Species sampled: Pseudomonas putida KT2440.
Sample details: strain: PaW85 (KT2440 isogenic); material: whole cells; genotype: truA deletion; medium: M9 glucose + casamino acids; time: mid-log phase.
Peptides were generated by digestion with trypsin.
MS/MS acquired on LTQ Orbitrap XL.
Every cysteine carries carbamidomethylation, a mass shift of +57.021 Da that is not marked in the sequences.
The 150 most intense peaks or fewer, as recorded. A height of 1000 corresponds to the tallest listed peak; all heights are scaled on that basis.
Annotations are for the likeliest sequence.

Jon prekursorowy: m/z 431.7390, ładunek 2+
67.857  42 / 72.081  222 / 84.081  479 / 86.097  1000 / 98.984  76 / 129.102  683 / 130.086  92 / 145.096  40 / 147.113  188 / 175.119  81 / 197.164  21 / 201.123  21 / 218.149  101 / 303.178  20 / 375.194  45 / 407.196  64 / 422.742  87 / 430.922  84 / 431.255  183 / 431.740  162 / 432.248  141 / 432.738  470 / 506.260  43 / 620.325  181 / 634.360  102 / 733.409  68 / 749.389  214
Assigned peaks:
* 86.097 = immonium L/I
* 129.102 = y(1)-H2O
* 84.081 = immonium K-NH3
* 72.081 = immonium V
* 749.389 = y(6)
* 147.113 = y(1)
* 431.740 = precursor(2+)
* 634.360 = y(5)
* 130.086 = y(1)-NH3
* 407.196 = y(3)
* 375.194 = y(6)(2+)
* 506.260 = y(4)
* 201.123 = a(2)
Peptide matches:
* IDKVMEK (prob. 99%)
Mods: none
Precursor mass error: +0.5 ppm
Bonds covered: 5 of 6
Source protein: Fatty acid oxidation complex subunit alpha (fadB, Q88L02)
Residues: 524-530
Organism: Pseudomonas putida
Measured neutral mass: 861.463 Da
Residues the ladder does not order: M5-E6